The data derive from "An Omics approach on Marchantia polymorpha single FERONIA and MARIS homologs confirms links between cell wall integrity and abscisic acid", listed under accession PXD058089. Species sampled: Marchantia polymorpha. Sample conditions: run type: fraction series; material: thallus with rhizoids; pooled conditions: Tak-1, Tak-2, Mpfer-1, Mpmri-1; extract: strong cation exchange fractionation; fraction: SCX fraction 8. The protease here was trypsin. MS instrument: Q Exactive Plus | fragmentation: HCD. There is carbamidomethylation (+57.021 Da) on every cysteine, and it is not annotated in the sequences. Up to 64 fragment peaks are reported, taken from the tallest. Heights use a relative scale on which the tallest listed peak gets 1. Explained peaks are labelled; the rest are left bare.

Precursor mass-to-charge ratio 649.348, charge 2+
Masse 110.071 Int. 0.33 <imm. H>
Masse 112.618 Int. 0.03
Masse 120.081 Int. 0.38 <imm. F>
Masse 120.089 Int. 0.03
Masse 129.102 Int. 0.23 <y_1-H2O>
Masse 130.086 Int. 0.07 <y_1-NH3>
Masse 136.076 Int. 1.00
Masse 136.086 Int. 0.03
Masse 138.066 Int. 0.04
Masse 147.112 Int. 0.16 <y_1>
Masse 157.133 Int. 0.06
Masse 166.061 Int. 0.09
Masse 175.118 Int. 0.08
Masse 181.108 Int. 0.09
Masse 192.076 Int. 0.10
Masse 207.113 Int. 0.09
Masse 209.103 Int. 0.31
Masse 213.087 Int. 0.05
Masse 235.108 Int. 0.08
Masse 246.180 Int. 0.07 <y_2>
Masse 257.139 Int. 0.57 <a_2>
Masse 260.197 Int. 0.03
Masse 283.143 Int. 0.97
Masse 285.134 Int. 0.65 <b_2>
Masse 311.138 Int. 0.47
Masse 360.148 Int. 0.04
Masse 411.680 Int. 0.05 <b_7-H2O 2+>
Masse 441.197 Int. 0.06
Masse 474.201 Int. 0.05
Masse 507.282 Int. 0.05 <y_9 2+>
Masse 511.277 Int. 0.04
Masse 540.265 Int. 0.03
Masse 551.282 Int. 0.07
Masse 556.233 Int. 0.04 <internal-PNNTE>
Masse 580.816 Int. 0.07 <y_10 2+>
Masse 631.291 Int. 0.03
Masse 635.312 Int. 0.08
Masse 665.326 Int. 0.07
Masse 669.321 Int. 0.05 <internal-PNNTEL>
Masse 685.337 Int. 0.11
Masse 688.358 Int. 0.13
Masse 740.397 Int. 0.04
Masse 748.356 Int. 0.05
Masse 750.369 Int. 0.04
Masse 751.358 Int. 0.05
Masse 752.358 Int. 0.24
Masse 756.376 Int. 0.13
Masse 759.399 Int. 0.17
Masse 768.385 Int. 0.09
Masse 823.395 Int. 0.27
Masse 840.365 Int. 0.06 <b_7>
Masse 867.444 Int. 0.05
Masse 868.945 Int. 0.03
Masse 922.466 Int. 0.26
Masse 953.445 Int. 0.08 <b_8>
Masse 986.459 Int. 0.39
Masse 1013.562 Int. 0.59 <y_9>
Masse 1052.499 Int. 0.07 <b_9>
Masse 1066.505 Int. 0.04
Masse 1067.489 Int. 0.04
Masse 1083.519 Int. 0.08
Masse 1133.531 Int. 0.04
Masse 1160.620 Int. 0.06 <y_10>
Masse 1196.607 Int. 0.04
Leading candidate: HFPNNTELVVK
Chance of being right: 0.99
Formula: C59H92N16O17 | Bonds covered: 6 of 10 | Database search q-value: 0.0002 | Precursor neutral mass: 1296.681 Da | Order not shown by the fragments: P3-E7
Apparently also in the isolation window: YFYASNSGM[+15.9949]LK (2+, m/z 648.80): y_2 260.20, b_2 311.14, b_3 474.20, y_5 551.28, y_6 665.33, y_7 752.36, y_8 823.40, y_9 986.46, y_10 1133.53